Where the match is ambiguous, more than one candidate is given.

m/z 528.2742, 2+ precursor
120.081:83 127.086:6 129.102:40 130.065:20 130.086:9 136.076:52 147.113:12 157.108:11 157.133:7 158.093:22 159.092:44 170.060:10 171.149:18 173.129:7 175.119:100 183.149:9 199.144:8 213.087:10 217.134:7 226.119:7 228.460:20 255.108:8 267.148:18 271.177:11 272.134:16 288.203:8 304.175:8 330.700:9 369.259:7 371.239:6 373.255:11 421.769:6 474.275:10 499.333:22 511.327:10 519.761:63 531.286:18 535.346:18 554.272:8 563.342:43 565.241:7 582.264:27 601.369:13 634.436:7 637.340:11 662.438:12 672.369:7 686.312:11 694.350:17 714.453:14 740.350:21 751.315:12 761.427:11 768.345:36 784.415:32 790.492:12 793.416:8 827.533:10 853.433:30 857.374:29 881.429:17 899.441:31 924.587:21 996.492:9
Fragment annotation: 175.12 -> y1, 288.20 -> y2, 474.28 -> y3, 637.34 -> y4, 784.42 -> y5, 899.44 -> y6, 272.13 -> b2, 582.26 -> b4, 768.35 -> b5, 881.43 -> b6, 157.11 -> y1-H2O, 158.09 -> y1-NH3, 271.18 -> y2-NH3, 255.11 -> b2-NH3, 565.24 -> b4-NH3, 751.32 -> b5-NH3, 554.27 -> a4, 740.35 -> a5, 853.43 -> a6, 519.76 -> prec-NH3++, 120.08 -> F immonium, 136.08 -> Y immonium, 159.09 -> W immonium
Best candidate: RDFYWLR (prob. 99%)
Formula: C51H70N14O11 | Bonds covered: 6 of 6 | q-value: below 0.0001 | Taxon: Homo sapiens | Measured neutral mass: 1054.534 Da
Likely co-fragmented peptide: VLRGHPPLLLDVVR, 3+, precursor 528.66. Ions: 369.26 -> b3, 373.26 -> y3, 563.34 -> b5, 601.37 -> y5, 714.45 -> y6, 827.53 -> y7, 924.59 -> y8

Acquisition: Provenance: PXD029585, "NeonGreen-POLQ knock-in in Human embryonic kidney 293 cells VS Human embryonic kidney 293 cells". The sample was taken from Homo sapiens. Experimental condition: strain: HEK-293T; material: nuclear extract; extract: mNeonGreen-Trap immunoprecipitation. Proteins were cut into peptides with trypsin. Setup: Orbitrap Exploris 480, HCD.